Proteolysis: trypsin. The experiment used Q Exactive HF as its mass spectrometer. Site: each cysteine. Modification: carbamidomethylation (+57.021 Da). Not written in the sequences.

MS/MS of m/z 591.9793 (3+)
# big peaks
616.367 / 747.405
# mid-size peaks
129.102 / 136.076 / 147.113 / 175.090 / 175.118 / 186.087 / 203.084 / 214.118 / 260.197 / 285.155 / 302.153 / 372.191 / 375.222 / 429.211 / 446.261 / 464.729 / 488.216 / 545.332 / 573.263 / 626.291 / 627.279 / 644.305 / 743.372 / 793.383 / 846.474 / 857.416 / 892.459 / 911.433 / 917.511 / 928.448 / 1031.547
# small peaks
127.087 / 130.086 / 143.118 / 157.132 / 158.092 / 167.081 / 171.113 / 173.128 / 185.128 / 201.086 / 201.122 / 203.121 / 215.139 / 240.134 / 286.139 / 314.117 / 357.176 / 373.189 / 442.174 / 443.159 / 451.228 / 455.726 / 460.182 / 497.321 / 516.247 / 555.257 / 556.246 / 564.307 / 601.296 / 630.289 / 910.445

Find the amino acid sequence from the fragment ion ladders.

With a charge of 3+, the precursor at m/z 591.9793 amounts to 1772.916 Da as a neutral molecule.

y series, C-terminal residue first, counted from water plus a proton (19.018):
y1 147.113: +128.095 = K
y2 260.197: +113.084 = L/I
y3 375.222: +115.025 = D
y4 446.261: +71.039 = A
y5 545.332: +99.071 = V
y6 616.367: +71.035 = A
y7 747.405: +131.038 = M
y8 846.474: +99.069 = V
y9 917.511: +71.037 = A
y10 1031.547: +114.036 = N
From the final y ion to the full peptide (MH+): 742.38 = an unread stretch

b ladder, read from the N-terminal end, beginning with a proton (1.007):
b ion 460.182: +459.175 = an unread stretch
b ion 573.263: +113.081 = L/I
b ion 644.305: +71.042 = A
b ion 743.372: +99.067 = V
b ion 857.416: +114.044 = N
b ion 928.448: +71.032 = A

Putting the steps together: [459.175]LAVNAVMAVADLK. This is not a full sequence. Each L may be isoleucine.

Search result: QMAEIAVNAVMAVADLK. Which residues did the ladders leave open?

QMAE accounts for the 459.175 gap (calc. 459.179).
Calculated mass 1772.916 Da; observed 1772.916 Da.

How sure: 99%
Fragment matches:
- y1+ +K, 147.113
- y2+ +L, 260.197
- y3+ +D, 375.222
- y4+ +A, 446.261
- y5+ +V, 545.332
- y6+ +A, 616.367
- y7+ +M, 747.405
- y8+ +V, 846.474
- y9+ +A, 917.511
- y10+ +N, 1031.547
- b4+, 460.182
- b5+ +I, 573.263
- b6+ +A, 644.305
- b7+ +V, 743.372
- b8+ +N, 857.416
- b9+ +A, 928.448
- y1-H2O+, 129.102
- y1-NH3+, 130.086
- b3-NH3+, 314.117
- b4-H2O+, 442.174
- b4-NH3+, 443.159
- b5-H2O+, 555.257
- b5-NH3+, 556.246
- b6-H2O+, 626.291
- b6-NH3+, 627.279
- b9-H2O+, 910.445
- b9-NH3+, 911.433
- internal AV-CO, 143.118
- internal IA-CO, 157.132
- internal NA-CO, 158.092
- internal AV, 171.113
- internal MA-CO, 175.090
- internal IA, 185.128
- internal NA, 186.087
- internal AE, 201.086
- internal MA, 203.084
- internal VN, 214.118
- internal AVN, 285.155
- internal VAD, 286.139
- internal AVM, 302.153
- internal AVAD, 357.176
- internal AVMA, 373.189